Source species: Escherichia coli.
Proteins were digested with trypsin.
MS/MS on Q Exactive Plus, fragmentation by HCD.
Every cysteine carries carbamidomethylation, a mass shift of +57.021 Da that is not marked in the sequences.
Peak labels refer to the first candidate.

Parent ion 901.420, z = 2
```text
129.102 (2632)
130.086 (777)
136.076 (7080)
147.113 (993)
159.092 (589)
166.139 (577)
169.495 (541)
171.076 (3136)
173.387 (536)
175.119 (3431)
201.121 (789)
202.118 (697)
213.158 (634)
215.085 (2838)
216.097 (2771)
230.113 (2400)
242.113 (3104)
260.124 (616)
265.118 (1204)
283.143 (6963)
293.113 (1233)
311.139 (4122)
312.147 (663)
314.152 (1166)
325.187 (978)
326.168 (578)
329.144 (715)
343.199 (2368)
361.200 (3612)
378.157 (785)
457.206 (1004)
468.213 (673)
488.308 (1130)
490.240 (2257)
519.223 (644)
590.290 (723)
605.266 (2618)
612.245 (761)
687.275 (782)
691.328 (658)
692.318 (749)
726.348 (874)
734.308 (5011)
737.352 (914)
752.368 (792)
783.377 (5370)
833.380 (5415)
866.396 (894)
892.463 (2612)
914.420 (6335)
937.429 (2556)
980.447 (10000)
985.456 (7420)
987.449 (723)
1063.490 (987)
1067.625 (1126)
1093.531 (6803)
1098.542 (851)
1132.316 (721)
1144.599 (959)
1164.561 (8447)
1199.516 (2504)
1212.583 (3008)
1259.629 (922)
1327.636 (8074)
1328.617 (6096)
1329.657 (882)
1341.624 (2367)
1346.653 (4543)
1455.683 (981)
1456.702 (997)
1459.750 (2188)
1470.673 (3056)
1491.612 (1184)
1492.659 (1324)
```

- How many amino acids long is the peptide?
  A total of 15 residues.

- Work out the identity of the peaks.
  - 175.119: y1 +R
- 361.200: y2 +W
- 490.240: y3 +E
- 605.266: y4 +D
- 734.308: y5 +E
- 833.380: y6 +V
- 980.447: y7 +F
- 1093.531: y8 +L
- 1164.561: y9 +A
- 1327.636: y10 +Y
- 1455.683: y11 +Q
- 260.124: b3 +TSA
- 171.076: b2-18
- 242.113: b3-18
- 329.144: b4-18
- 457.206: b5-18
- 216.097: int(SQ)
- 136.076: imm. Y
- 159.092: imm. W

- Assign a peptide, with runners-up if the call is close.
  TSASQYALFVEDEWR
Est. probability: 99%